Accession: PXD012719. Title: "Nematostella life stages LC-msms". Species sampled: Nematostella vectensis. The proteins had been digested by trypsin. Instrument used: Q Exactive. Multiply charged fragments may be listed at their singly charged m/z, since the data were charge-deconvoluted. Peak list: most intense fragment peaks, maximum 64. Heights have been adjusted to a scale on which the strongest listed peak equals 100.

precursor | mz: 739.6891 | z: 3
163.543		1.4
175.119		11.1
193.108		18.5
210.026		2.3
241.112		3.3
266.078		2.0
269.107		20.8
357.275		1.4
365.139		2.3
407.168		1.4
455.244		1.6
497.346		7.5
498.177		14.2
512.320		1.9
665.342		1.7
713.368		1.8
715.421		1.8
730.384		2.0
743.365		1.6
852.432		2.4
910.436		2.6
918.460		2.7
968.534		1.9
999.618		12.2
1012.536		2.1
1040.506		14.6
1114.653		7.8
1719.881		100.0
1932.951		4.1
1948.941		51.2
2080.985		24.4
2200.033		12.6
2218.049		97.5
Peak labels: 175.119 is y1 +R, 715.421 is y5, 999.618 is y7 +RK, 1114.653 is y8 +D, 730.384 is y11^2 +SEE, 1719.881 is y13 +PY, 1948.941 is y15 +ND, 1040.506 is y16^2 +M, 269.107 is b2 +HM, 498.177 is b4 +ND, 512.320 is y4-NH3, 365.139 is b3-H2O, 241.112 is a2
Likeliest peptide: HMNDPYSEEDRKWQLLR, firm, 99%
Monoisotopic mass: 2216.0433 Da; Precursor error: +1.0 ppm; Explained intensity: 56%; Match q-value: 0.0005; Protein: coproporphyrinogen oxidase (NEMVEDRAFT_v1g229388, A7S4S5); Observed mass: 2216.045 Da; Order taken from the database: N3-D4, P5-Y6, S7-E9, R11-K12, W13-L16